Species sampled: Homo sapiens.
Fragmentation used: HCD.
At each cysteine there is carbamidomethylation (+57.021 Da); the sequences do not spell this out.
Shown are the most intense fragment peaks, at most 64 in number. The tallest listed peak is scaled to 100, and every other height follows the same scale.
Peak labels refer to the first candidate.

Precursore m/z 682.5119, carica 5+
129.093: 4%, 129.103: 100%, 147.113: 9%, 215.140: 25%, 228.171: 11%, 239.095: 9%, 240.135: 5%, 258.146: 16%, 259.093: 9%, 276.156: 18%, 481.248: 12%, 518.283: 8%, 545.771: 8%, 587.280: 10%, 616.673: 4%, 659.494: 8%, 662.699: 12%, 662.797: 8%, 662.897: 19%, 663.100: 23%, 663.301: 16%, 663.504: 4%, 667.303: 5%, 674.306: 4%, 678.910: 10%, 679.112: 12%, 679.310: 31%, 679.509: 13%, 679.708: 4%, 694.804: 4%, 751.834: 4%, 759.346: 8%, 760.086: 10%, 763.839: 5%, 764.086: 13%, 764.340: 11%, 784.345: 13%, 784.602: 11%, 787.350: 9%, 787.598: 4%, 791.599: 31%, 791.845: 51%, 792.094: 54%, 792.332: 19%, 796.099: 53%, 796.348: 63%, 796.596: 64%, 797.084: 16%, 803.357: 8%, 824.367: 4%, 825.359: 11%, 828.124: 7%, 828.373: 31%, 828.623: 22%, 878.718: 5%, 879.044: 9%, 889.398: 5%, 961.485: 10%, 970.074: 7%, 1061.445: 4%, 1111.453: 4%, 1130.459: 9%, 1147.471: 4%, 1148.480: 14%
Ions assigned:
129.103 y1-H2O
147.113 y1
228.171 b2
258.146 y2-H2O
276.156 y2
481.248 y8++
518.283 y4
545.771 y9++
587.280 b14+++
662.699 y27^5
662.897 y27^5 isotope
663.100 y27^5 2nd isotope
663.301 y27^5 3rd isotope
674.306 y17+++
678.910 parent-H2O^5
679.112 parent-NH3^5
679.310 parent-NH3^5 isotope
679.509 parent-NH3^5 2nd isotope
679.708 parent-NH3^5 3rd isotope
694.804 b11++
803.357 y20+++
825.359 y14++
878.718 b22+++
889.398 y15++
961.485 y8
Candidate peptides:
  VKEEEEEKEEEKDKGDEEEEGEEKLEEK: strong
PTMs: none; Molecular formula: C139H222N34O65; Monoisotopic mass: 3407.5111 Da; Error: +3.5 ppm; Explained intensity: 37%; Protein's organism: Homo sapiens; Measured neutral mass: 3407.523 Da; Order taken from the database: E3-K8, K12-D13, G15-E19, G21-E22, E23-K24, L25-E26